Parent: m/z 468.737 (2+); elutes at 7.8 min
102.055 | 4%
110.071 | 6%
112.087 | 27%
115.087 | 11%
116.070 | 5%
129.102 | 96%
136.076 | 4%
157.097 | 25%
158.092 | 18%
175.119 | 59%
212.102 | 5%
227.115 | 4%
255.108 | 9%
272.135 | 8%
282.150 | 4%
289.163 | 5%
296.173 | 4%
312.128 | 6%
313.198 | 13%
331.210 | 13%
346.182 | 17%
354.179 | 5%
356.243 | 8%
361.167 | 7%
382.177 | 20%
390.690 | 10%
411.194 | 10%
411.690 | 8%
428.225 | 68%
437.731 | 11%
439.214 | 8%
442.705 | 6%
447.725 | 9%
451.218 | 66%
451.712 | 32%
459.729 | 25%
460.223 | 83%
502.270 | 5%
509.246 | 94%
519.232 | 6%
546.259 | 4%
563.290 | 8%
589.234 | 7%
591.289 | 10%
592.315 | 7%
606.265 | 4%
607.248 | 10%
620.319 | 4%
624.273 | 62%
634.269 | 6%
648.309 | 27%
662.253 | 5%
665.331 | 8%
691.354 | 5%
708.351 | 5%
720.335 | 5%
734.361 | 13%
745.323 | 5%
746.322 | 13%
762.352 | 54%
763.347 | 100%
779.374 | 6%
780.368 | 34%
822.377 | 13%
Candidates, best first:
1. GVRDYGNR 99%
Chemical formula: C38H61N15O13
Calculated mass: 935.4573 Da
Cleavages seen: 6 of 7
Protein: Phosphoribosylformylglycinamidine synthase subunit PurL (purL, B2UP02)
Residues: 204-211
Protein's organism: Akkermansia muciniphila
Observed mass: 935.459 Da
Peak annotations: 112.09 is imm. R-NH3 | 129.10 is a2 | 136.08 is imm. Y | 157.10 is b2 | 158.09 is y1-NH3 | 175.12 is y1 | 272.14 is y2-NH3 | 289.16 is y2 | 296.17 is b3-NH3 | 313.20 is b3 | 346.18 is y3 | 382.18 is y6-NH3²⁺ | 390.69 is y6²⁺ | 411.19 is b4-NH3 | 428.23 is b4 | 459.73 is prec-H2O²⁺ | 460.22 is prec-NH3²⁺ | 509.25 is y4 | 563.29 is a5 | 591.29 is b5 | 606.27 is y5-H2O | 607.25 is y5-NH3 | 620.32 is a6 | 624.27 is y5 | 648.31 is b6 | 734.36 is a7 | 745.32 is b7-NH3 | 762.35 is b7 | 763.35 is y6-NH3 | 780.37 is y6

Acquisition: Species sampled: Akkermansia muciniphila ATCC BAA-835. The digestion used trypsin. MS2 spectra: HCD, acquired on Orbitrap Exploris 480.